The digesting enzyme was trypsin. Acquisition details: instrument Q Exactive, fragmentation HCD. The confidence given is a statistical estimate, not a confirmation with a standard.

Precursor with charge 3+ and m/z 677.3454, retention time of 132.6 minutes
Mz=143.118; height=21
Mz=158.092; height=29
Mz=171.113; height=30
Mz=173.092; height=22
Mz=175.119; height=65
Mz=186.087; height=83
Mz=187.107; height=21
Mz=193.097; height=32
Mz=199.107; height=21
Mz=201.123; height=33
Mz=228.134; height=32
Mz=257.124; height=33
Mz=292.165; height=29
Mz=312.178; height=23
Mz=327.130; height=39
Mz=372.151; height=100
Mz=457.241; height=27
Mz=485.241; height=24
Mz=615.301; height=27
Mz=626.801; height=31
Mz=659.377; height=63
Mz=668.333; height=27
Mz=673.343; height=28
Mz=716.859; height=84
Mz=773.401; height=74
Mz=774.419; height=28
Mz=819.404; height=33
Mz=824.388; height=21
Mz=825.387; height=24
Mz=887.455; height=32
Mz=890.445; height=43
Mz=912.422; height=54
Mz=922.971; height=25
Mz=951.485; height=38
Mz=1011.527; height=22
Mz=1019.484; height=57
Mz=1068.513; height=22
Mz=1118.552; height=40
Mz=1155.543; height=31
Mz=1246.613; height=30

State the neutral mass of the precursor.
A neutral mass of 2029.014 Da follows from (m/z − 1.00728) × 3.

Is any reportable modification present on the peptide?
Yes, list carbamidomethylation on the N-terminus and carbamidomethylation on C13.

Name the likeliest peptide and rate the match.
1) [+57.0215]-AGADIISVQVEAC[+57.0215]PHLHR (confidence 85%)

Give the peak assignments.
175.119 → y1
312.178 → y2
659.377 → y5
819.404 → y6
890.445 → y7
1019.484 → y8
1118.552 → y9
1246.613 → y10
673.343 → y11++
716.859 → y12++
773.401 → y13++
887.455 → y15++
922.971 → y16++
951.485 → y17++
186.087 → b2
257.124 → b3
372.151 → b4
485.241 → b5
615.301 → y10-NH3++
158.092 → a2
457.241 → a5
187.107 → int SV
201.123 → int IS
228.134 → int VQ

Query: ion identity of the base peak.
mz=372.151; ion=b4; description=the first 4 residues (AGAD), charge 1+